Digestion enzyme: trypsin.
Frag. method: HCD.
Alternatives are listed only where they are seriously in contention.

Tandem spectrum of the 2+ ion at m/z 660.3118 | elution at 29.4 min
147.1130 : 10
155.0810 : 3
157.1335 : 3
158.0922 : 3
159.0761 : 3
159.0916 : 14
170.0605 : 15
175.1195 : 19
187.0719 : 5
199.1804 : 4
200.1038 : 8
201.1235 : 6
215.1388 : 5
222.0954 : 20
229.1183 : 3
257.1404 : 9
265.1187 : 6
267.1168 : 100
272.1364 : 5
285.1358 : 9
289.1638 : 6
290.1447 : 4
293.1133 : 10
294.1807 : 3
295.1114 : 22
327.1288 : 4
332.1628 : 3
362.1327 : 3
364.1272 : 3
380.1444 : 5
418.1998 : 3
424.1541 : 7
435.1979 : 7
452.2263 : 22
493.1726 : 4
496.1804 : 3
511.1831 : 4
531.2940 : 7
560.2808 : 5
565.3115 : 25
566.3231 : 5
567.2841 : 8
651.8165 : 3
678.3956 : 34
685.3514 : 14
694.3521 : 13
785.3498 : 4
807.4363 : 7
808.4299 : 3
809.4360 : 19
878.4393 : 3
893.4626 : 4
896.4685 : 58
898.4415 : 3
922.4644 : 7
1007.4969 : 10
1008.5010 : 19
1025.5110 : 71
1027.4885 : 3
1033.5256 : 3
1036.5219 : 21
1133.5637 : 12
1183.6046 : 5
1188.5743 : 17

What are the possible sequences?
MYESMLIYNR
Assignment confidence: 99%
Other contenders: none

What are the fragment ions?
175.1195 y1
289.1638 y2
452.2263 y3
565.3115 y4
678.3956 y5
809.4360 y6
896.4685 y7
1025.5110 y8
1188.5743 y9
295.1114 b2
424.1541 b3
511.1831 b4
158.0922 y1-NH3
272.1364 y2-NH3
435.1979 y3-NH3
1007.4969 y8-H2O
493.1726 b4-H2O
267.1168 a2
265.1187 YE-CO internal
293.1133 YE internal
332.1628 SML internal
362.1327 YES-H2O internal
380.1444 YES internal
Likely interfering peptide: WPNDLYLQDR (2+, m/z 660.32): y2 290.1447, y4 531.2940, y5 694.3521, y6 807.4363, y7 922.4644, y9 1133.5637